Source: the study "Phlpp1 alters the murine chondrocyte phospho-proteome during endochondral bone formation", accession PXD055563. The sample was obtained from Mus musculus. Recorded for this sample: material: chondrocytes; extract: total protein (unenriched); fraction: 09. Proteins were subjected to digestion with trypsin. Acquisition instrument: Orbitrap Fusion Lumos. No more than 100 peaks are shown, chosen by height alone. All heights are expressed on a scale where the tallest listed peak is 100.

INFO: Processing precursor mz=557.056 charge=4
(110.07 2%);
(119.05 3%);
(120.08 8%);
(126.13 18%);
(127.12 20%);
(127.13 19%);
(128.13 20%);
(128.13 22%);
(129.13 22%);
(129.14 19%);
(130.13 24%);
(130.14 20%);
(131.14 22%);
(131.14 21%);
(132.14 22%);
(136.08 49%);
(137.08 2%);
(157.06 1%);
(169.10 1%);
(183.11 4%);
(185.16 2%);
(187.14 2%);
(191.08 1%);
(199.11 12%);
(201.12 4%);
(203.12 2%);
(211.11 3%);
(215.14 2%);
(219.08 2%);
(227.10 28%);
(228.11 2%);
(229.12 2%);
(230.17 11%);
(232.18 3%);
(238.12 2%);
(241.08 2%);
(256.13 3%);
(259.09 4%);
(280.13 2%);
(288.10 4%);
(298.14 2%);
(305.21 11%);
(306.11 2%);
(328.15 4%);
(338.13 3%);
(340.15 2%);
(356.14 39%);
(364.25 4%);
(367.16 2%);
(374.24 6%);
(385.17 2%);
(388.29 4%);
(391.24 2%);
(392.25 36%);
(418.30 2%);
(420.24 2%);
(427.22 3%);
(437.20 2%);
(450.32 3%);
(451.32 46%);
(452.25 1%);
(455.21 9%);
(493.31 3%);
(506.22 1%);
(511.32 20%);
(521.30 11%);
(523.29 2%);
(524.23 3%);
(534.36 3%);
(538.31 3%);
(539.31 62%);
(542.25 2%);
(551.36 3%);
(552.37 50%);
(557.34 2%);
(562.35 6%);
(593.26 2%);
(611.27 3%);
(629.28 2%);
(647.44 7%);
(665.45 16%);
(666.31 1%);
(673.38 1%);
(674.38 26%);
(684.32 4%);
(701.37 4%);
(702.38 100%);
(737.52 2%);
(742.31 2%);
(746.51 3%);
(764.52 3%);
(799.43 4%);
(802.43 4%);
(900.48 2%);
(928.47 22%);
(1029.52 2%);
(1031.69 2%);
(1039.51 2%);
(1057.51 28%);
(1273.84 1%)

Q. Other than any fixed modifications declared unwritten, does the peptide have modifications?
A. Yes, record a TMTpro tag on the N-terminus and a TMTpro tag on K14.

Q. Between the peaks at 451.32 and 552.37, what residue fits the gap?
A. Gap 101.05: threonine (T), residue mass 101.05.

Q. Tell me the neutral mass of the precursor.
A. Computed: 2224.195 Da. Method: (m/z − 1.00728) × 4.

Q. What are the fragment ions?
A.
- 451.32: y1
- 552.37: y2
- 665.45: y3
- 764.52: y4
- 392.25: b1
- 539.31: b2
- 702.38: b3
- 799.43: b4
- 928.47: b5
- 1057.51: b6
- 534.36: y2-H2O
- 647.44: y3-H2O
- 746.51: y4-H2O
- 521.30: b2-H2O
- 1039.51: b6-H2O
- 364.25: a1
- 511.32: a2
- 674.38: a3
- 900.48: a5
- 1029.52: a6
- 187.14: internal LT-CO
- 191.08: internal SM-CO
- 199.11: internal PE-CO
- 201.12: internal EV-CO
- 211.11: internal EV-H2O
- 215.14: internal LT
- 219.08: internal SM
- 227.10: internal PE
- 229.12: internal EV
- 241.08: internal EE-H2O
- 259.09: internal EE
- 288.10: internal SSM-H2O
- 306.11: internal SSM
- 338.13: internal PEE-H2O
- 356.14: internal PEE
- 455.21: internal PEEV
- 542.25: internal PEEVS
- 629.28: internal PEEVSS
- 120.08: F immonium
- 136.08: Y immonium
- 305.21: tag ion
- 126.13: tag reporter
- 127.12: tag reporter
- 127.13: tag reporter
- 128.13: tag reporter
- 128.13: tag reporter
- 129.13: tag reporter
- 129.14: tag reporter
- 130.13: tag reporter
- 130.14: tag reporter
- 131.14: tag reporter
- 131.14: tag reporter
- 132.14: tag reporter
- 137.08: Y immonium+i
- 228.11: internal PE+i

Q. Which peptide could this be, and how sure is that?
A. (tmtpro)-SFYPEEVSSMVLTK(tmtpro) [very strong]

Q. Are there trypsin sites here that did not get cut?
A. Zero.

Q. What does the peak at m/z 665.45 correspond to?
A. m/z 665.45, ion y3, the last 3 residues (LTK), charge 1+.

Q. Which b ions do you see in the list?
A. b1, b2, b3, b4, b5 and b6.